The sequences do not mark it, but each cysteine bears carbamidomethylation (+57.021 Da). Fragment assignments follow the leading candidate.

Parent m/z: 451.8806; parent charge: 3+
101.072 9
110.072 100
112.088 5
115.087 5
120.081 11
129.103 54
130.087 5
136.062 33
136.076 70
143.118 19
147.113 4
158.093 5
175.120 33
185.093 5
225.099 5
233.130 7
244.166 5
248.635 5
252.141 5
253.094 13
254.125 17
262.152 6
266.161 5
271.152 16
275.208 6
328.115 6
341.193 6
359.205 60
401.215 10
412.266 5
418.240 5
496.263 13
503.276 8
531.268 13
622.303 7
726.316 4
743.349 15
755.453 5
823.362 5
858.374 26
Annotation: 175.120 y1 +R, 262.152 y2 +S, 359.205 y3 +P, 496.263 y4 +H, 248.635 y4^2, 726.316 y6 +DD, 823.362 y7 +P, 271.152 b2 +NR, 531.268 b4 +PY, 743.349 b6 +PD, 858.374 b7 +D, 158.093 y1-NH3, 341.193 y3-H2O, 254.125 b2-NH3, 503.276 a4, 185.093 int PS, 225.099 int DH-CO, 253.094 int DH, 328.115 int PDD, 110.072 immonium H, 112.088 immonium R-NH3, 136.076 immonium Y
Proposed peptide: NRPYPDDHPSR [very strong]
PTMs: none; Chemical formula: C57H84N20O19; Monoisotopic mass: 1352.6222 Da; Error: -1.6 ppm; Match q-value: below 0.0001; Protein match: Uncharacterized protein (NCU09504, U9W2T6); Species: Neurospora crassa; Observed mass: 1352.620 Da; Residues the ladder does not order: N1-R2, P3-Y4

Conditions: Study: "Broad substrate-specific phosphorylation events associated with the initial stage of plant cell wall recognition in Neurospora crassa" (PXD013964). Species sampled: Neurospora crassa. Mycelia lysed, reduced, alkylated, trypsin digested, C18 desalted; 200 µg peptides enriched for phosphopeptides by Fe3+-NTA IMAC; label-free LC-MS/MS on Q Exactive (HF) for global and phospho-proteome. Sample conditions: strain: FGSC 2489; genotype: wild type; medium: Vogel's salts, pre-grown on 2% sucrose; treatment: D-xylose; dose: 2 mM; time: 2 minute. Protein cleavage by trypsin.